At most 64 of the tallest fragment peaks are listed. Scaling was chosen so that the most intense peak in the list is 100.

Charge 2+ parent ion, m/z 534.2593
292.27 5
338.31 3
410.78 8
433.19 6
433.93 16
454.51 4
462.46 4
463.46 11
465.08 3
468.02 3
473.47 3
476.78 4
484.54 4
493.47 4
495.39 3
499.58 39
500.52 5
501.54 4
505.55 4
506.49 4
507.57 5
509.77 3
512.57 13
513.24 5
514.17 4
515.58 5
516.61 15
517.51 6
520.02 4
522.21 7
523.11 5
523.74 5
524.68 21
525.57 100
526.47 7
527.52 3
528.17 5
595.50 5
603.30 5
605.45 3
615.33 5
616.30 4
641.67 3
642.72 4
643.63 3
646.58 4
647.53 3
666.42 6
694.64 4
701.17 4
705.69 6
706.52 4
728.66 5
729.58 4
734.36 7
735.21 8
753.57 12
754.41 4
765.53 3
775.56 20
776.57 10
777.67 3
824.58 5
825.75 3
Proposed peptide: AATASADFSAR (0.98)
PTMs: none
Formula: C44H70N14O17
Precursor error: -0.3 ppm
Backbone bonds with an ion: 4 of 10
Precursor neutral mass: 1066.504 Da
Order taken from the database: A1-T3, D7-R11
Ions assigned:
| m/z | ion |
|---|---|
| 463.46 | y9(2+) or y4-NH3 |
| 473.47 | b6 |
| 525.57 | prec-H2O(2+) |
| 595.50 | y5 |
| 666.42 | y6 |
| 753.57 | y7 |
| 754.41 | y7 M+1 |
| 824.58 | y8 |
| 825.75 | y8 M+1 |

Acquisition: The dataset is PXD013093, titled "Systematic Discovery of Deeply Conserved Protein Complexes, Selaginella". Biological source: Selaginella moellendorffii. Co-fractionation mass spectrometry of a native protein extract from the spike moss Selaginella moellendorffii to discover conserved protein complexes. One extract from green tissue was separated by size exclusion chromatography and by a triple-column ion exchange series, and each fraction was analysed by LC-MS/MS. Experimental condition: run type: fraction series; material: green tissue; extract: native protein extract, size exclusion chromatography; fraction: SEC fraction 05. The proteins underwent trypsin digestion. What were the spectra measured on? Orbitrap Fusion Lumos. The fragment scans are low resolution (about ±0.5 m/z).